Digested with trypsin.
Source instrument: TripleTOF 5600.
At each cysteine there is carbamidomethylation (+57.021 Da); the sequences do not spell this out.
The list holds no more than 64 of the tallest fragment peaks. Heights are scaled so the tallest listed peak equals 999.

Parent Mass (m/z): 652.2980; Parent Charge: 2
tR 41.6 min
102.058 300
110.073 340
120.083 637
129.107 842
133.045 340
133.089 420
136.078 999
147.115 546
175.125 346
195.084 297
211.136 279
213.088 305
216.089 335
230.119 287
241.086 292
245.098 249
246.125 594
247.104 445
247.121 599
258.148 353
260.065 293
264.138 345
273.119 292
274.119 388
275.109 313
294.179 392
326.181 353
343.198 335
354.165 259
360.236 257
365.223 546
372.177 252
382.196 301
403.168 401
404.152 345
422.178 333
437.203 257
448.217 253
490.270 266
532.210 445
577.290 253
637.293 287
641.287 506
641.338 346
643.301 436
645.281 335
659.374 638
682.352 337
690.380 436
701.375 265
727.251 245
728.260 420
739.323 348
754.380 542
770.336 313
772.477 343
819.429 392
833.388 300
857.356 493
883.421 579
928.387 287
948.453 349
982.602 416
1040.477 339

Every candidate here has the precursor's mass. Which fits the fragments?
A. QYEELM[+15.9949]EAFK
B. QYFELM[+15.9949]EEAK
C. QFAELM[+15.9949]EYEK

Candidate A: QYEELM[+15.9949]EAFK. Match counts for b and y ions: 6 for A, 1 for B and 1 for C.

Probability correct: 0.99
Peak labels:
120.083  imm F
136.078  imm Y
147.115  y1
264.138  a2
274.119  b2-H2O
294.179  y2
354.165  EEL-H2O internal
365.223  y3
372.177  EEL internal
403.168  b3-H2O
404.152  b3-NH3
532.210  b4-H2O
641.287  y5
643.301  precursor-H2O++
645.281  b5-H2O
690.380  y6-CH4SO
754.380  y6
819.429  y7-CH4SO
883.421  y7